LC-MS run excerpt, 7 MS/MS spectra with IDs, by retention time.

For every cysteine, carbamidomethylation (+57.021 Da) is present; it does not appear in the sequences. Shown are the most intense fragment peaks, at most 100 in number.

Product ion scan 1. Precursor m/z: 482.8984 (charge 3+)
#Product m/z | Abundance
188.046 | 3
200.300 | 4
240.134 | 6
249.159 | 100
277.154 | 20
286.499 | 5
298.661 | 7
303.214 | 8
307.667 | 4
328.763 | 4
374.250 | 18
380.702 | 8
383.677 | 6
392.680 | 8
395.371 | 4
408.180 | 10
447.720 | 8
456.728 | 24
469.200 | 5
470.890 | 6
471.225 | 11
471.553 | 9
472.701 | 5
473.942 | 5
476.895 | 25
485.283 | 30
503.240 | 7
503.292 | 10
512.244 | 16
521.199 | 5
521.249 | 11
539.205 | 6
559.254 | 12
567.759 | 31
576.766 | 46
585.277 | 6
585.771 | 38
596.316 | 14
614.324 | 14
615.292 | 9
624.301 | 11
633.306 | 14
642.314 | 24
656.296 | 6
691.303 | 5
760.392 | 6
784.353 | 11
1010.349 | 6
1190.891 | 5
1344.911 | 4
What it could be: {"YLEEKGAEEAKR, carrying an aluminium ion in place of three protons (+23.958 Da) at an undetermined site": "good"}
Source protein: NADH-ubiquinone oxidoreductase-like protein (CTHT_0063510, G0SEF0); Protein positions: 140-151; Species: Chaetomium thermophilum; Measured neutral mass: 1445.673 Da
Peak labels: a2+ 249.159 | y10-H2O++ 576.766 | y10++ 585.771 | y4-H2O+ 485.283 | p-H2O+++ 476.895 | y8++ 456.728 | y11++ 642.314 | b2+ 277.154 | y3+ 374.250 | y9-H2O++ 512.244 | y11-H2O++ 633.306 | y9++ 521.249 | y7+ 784.353 | y4+ 503.292 | y7++ 392.680 | y8-H2O++ 447.720 | y2+ 303.214 | y7-H2O++ 383.677 | y5+ 656.296 | b8++ 472.701

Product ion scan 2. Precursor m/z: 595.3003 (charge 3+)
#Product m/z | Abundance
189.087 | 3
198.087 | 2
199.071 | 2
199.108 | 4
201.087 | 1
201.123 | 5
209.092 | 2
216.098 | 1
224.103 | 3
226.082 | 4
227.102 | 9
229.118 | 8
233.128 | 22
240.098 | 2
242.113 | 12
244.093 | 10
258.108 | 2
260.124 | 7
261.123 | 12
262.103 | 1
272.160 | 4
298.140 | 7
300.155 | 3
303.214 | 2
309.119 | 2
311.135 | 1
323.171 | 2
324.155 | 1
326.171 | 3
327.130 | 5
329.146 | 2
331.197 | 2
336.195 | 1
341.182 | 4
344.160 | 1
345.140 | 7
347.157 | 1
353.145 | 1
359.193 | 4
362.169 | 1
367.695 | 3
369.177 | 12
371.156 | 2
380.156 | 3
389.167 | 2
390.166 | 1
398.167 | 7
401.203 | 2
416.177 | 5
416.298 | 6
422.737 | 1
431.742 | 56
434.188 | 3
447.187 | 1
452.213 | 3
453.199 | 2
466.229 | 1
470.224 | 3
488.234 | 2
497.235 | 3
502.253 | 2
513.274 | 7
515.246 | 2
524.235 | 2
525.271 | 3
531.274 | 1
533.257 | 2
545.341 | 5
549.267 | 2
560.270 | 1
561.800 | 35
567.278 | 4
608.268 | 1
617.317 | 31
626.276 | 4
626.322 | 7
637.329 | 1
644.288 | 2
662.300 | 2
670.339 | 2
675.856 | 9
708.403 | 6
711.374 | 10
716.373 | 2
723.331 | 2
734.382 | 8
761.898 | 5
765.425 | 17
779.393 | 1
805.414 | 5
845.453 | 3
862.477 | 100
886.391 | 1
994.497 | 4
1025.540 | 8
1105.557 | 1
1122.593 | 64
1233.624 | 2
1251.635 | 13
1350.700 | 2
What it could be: {"SSSTAVEPYPGYELRK": "firm"}
Explained intensity: 81%; Source protein: NADH-ubiquinone oxidoreductase-like protein (CTHT_0046020, G0S9I6); Protein positions: 44-59; Species: Chaetomium thermophilum; Measured neutral mass: 1782.879 Da; Specificity: one end was not made by the enzyme; Order not shown by the fragments: R15-K16
Peak labels: y7+ 862.477 | y9+ 1122.593 | y7++ 431.742 | y9++ 561.800 | y10-H2O++ 617.317 | internal PY-CO 233.128 | y6+ 765.425 | y10+ 1251.635 | internal PY 261.123 | internal STA-H2O 242.113 | b3-H2O+ 244.093 | y12++ 711.374 | y11++ 675.856 | internal EP 227.102 | y8+ 1025.540 | internal VE 229.118 | y10++ 626.322 | internal STA 260.124 | y8++ 513.274 | b4-H2O+ 345.140 | y3+ 416.298 | y5+ 708.403 | b5-H2O+ 416.177 | y4+ 545.341 | y14++ 805.414 | internal VE-CO 201.123 | y13++ 761.898 | internal TAV 272.160 | internal STAV 359.193 | internal EP-CO 199.108 | internal ST 189.087 | internal AVE 300.155 | internal VEP 326.171 | b5+ 434.188 | y7-NH3+ 845.453 | y10-H2O+ 1233.624 | internal TAVE 401.203 | b7+ 662.300 | b6+ 533.257 | y11+ 1350.700 | internal PGYELR 716.373 | internal EP-H2O 209.092 | b7-H2O+ 644.288 | y2+ 303.214 | b6-H2O+ 515.246 | internal PGYE 447.187 | internal EPY 390.166 | y7-H2O++ 422.737 | internal SSTA 347.157 | y9-NH3+ 1105.557 | internal PGYEL 560.270 | b3+ 262.103

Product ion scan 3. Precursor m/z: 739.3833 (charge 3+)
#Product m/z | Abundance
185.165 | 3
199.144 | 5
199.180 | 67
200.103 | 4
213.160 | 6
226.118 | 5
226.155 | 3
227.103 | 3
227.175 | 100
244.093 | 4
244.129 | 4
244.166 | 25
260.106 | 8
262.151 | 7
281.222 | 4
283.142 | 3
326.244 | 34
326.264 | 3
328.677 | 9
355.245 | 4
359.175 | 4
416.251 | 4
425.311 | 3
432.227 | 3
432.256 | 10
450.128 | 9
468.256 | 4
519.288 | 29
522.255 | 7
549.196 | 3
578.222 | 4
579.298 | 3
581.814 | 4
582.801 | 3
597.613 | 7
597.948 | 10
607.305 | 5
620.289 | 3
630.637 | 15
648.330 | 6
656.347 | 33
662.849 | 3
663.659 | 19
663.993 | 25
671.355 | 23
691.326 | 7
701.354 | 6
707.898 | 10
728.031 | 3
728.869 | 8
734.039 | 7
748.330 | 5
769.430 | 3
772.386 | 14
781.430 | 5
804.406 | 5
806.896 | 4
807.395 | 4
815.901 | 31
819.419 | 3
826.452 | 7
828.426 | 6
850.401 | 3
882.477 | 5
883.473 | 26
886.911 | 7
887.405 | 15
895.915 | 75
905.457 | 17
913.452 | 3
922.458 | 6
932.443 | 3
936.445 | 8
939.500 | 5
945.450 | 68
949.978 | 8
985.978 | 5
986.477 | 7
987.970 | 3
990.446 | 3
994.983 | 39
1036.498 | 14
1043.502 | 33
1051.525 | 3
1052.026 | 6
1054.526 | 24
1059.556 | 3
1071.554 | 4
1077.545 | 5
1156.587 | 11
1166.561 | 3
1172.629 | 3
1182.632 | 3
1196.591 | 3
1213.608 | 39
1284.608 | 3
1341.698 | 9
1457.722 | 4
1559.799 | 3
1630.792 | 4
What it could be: {"LLVVCSSDKGLCGGIHSGLSR at M+1": "firm"}
Explained intensity: 76%; Source protein: ATP synthase subunit gamma (CTHT_0057740, G0SCM3); Protein positions: 95-115; Species: Chaetomium thermophilum; Measured neutral mass: 2215.128 Da (M+1 peak); Order not shown by the fragments: G18-L19, S20-R21
Peak labels: b2+ 227.175 | y17++ 895.915 | y18++ 945.450 | a2+ 199.180 | y19++ 994.983 | y12+ 1213.608 | b3+ 326.244 | y10+ 1043.502 | y6+ 656.347 | y16++ 815.901 | y5+ 519.288 | y9+ 883.473 | y19+++ 13C 663.993 | y13++ 671.355 | y19+++ 663.659 | y18+++ 630.637 | y17-NH3++ 887.405 | y15++ 772.386 | y11+ 1156.587 | y4+ 432.256 | y13+ 1341.698 | y6++ 328.677 | internal CSSD 450.128 | y14++ 728.869 | y18-H2O++ 936.445 | internal VC 260.106 | y10++ 522.255 | y19-NH3++ 986.477 | y8+ 826.452 | y17-H2O++ 886.911 | y2+ 262.151 | y20+++ 701.354 | y20++ 13C 1052.026 | internal LV 213.160 | internal VV 199.144 | y19-H2O++ 985.978 | y12++ 607.305 | y16-NH3++ 807.395 | y16-H2O++ 806.896 | internal DK 244.129 | internal VVC 359.175 | y16+ 1630.792 | b10+ 1059.556 | y7+ 769.430 | b4+ 425.311 | b15+ 1559.799 | y12-NH3+ 1196.591 | internal LV-CO 185.165 | b11+ 1172.629 | y20++ 1051.525

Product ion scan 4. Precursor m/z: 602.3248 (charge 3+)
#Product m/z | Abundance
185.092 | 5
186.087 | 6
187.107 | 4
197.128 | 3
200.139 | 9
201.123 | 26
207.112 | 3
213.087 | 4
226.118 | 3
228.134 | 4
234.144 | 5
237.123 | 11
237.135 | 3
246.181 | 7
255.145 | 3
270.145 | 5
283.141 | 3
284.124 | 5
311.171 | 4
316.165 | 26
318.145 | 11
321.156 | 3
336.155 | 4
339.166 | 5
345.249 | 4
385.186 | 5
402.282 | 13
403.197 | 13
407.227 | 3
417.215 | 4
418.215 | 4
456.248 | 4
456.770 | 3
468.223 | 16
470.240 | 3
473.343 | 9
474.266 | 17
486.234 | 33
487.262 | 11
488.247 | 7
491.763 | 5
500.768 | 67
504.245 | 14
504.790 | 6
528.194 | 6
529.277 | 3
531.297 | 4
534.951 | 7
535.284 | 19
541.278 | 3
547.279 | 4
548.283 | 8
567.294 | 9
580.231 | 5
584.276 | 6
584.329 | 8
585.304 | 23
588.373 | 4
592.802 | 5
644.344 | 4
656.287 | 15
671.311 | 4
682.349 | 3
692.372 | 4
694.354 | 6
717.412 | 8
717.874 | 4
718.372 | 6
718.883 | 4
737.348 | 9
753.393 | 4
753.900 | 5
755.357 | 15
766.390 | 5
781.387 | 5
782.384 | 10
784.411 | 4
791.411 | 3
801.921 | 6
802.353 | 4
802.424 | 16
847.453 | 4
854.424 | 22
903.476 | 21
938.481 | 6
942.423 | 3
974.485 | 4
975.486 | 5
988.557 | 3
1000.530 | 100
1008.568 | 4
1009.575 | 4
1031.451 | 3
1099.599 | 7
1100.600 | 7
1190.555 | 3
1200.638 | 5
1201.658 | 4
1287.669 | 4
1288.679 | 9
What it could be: {"TVPAFSTVPGEEDKVVK at M+2": "firm"}
Explained intensity: 53%; Source protein: Dihydrolipoamide acetyltransferase component of pyruvate dehydrogenase complex (CTHT_0009610, G0S0D3); Protein positions: 454-470; Species: Chaetomium thermophilum; Measured neutral mass: 1803.953 Da (M+2 peak); Order not shown by the fragments: T1-V2, G10-E11, V16-K17
Peak labels: y9+ 1000.530 | y9++ 500.768 | b2+ 201.123 | internal PAF 316.165 | b6-H2O+ 585.304 | y8+ 903.476 | y15+++ 13C 535.284 | y15++ 13C 802.424 | internal PGEEDK 656.287 | internal PAFST 504.245 | internal PAFS 403.197 | internal FST-H2O 318.145 | y4+ 473.343 | y12+ 13C 1288.679 | y6+ 717.412 | y15+++ 534.951 | y10+ 13C 1100.600 | y10+ 1099.599 | y2+ 246.181 | y13++ 13C 718.372 | y15++ 801.921 | internal PGEED 528.194 | y9-H2O++ 491.763 | y14++ 13C 753.900 | y11+ 1200.638 | internal PGE 284.124 | y14++ 753.393 | internal FST 336.155 | y12++ 644.344 | y12+ 1287.669 | y5+ 588.373 | y13++ 717.874 | y3+ 345.249

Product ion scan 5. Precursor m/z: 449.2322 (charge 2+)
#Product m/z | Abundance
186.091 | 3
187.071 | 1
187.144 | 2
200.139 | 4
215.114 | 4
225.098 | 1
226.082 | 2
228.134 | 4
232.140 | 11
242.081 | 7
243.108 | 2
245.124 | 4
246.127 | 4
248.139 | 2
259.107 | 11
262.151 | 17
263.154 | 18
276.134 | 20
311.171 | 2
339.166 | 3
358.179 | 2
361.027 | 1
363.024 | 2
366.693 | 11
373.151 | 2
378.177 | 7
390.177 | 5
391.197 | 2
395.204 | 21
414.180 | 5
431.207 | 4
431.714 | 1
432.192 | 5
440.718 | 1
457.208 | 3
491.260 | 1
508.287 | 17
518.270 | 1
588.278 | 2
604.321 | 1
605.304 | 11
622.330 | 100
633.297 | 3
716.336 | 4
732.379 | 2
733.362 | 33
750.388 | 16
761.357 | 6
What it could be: {"FQNLYGR": "firm"}
Explained intensity: 70%; Source protein: NADH dehydrogenase [ubiquinone] flavoprotein 1, mitochondrial (CTHT_0040970, G0SA46); Protein positions: 65-71; Species: Chaetomium thermophilum; Measured neutral mass: 896.450 Da; Specificity: one end was not made by the enzyme; Order not shown by the fragments: G6-R7
Peak labels: y5+ 622.330 | y6-NH3+ 733.362 | y3+ 395.204 | b2+ 276.134 | y4+ 508.287 | y6+ 750.388 | y2+ 232.140 | y5-NH3+ 605.304 | b2-NH3+ 259.107 | y3-NH3+ 378.177 | b3+ 390.177 | internal NL-CO 200.139 | y2-NH3+ 215.114 | internal NL 228.134 | internal NLY 391.197 | internal QN 243.108 | b3-NH3+ 373.151 | a2+ 248.139 | p-NH3++ 440.718 | y4-NH3+ 491.260

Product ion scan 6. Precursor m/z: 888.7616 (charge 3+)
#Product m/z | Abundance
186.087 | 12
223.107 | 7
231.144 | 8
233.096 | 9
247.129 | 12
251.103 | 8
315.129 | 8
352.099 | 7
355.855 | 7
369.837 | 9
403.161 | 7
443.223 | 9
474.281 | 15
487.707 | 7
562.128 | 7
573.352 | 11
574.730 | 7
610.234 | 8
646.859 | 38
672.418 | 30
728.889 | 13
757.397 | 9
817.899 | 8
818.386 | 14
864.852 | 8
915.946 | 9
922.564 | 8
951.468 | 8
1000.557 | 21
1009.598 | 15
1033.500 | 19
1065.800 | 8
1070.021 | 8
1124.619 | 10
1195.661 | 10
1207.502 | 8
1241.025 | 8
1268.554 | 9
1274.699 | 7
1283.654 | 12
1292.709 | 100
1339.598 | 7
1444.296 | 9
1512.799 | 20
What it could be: {"GVGQEQYAGCTGYPADSHIVVWLR at M+1": "good"}
Explained intensity: 52%; Source protein: Cytochrome c oxidase subunit 4, mitochondrial (CTHT_0072400, G0SFW7); Protein positions: 107-130; Species: Chaetomium thermophilum; Measured neutral mass: 2663.263 Da (M+1 peak); Order not shown by the fragments: G1-Y7, G9-T11, G12-Y13, H18-I19, W22-R24
Peak labels: y11+ 1292.709 | y11++ 646.859 | y5+ 672.418 | y13+ 1512.799 | y3+ 474.281 | y8+ 1009.598 | internal GQ 186.087 | y4+ 573.352 | y9+ 1124.619 | y10+ 1195.661 | y16++ 915.946 | internal GQE 315.129 | y17++ 951.468 | y7+ 922.564 | y11-H2O+ 1274.699

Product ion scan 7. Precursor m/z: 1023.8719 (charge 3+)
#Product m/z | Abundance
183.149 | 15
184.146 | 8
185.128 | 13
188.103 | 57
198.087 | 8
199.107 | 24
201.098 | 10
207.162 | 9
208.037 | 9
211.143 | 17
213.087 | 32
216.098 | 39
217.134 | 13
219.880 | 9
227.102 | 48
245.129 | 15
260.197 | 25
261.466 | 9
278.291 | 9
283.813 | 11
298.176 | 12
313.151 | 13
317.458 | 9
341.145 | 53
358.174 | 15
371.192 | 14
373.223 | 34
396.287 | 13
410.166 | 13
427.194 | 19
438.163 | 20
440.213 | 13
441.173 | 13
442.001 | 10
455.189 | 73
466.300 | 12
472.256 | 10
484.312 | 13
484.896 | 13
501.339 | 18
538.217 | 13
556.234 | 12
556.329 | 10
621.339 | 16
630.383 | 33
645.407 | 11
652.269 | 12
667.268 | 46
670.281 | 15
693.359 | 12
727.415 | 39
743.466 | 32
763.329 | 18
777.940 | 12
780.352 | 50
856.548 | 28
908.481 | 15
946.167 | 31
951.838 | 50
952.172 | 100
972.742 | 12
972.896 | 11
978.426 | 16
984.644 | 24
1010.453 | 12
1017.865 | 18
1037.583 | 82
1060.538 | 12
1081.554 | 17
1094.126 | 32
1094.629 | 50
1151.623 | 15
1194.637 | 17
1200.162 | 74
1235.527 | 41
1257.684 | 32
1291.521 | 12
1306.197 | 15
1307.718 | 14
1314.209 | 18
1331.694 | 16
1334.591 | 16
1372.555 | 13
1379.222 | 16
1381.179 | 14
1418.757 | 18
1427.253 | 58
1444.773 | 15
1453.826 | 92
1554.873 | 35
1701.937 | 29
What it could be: {"NTPENNPDIPFKFTPENEKIIEQILK at M+1": "firm"}
Explained intensity: 67%; Source protein: Uncharacterized protein (CTHT_0052320, G0SDM6); Protein positions: 106-131; Species: Chaetomium thermophilum; Measured neutral mass: 3068.594 Da (M+1 peak); Order not shown by the fragments: N1-T2, P7-D8, P10-K12, P15-E18, Q23-I24, L25-K26
Peak labels: y24+++ 13C 952.172 | y12+ 1453.826 | y17++ 1037.583 | y20++ 1200.162 | internal PENN 455.189 | y24++ 1427.253 | a2+ 188.103 | internal PEN 341.145 | y18++ 13C 1094.629 | y24+++ 951.838 | internal PE 227.102 | internal PENNPD 667.268 | y12++ 727.415 | b2+ 216.098 | y13+ 1554.873 | internal PFK 373.223 | y5+ 630.383 | internal PD 213.087 | y18++ 1094.126 | y6+ 743.466 | y14+ 1701.937 | y7+ 856.548 | y2+ 260.197 | y8+ 984.644 | internal TP 199.107 | y4+ 501.339 | p-NH3+++ 1017.865 | y22++ 1314.209 | internal IP 211.143 | internal PFKFT 621.339 | internal PF 245.129 | b6+ 670.281 | internal IP-CO 183.149 | internal IEQ 371.192 | internal NPDI 440.213 | internal NNPD 441.173 | internal PF-CO 217.134 | b3+ 313.151 | y4-NH3+ 484.312 | y13++ 777.940 | b6-H2O+ 652.269 | b5+ 556.234 | b2-H2O+ 198.087

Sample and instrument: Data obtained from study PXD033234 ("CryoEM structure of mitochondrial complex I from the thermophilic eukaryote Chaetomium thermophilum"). Derived from Thermochaetoides thermophila. Proteins were digested with trypsin. Mass spectrometer: Orbitrap Fusion Lumos. Fragmentation method: HCD.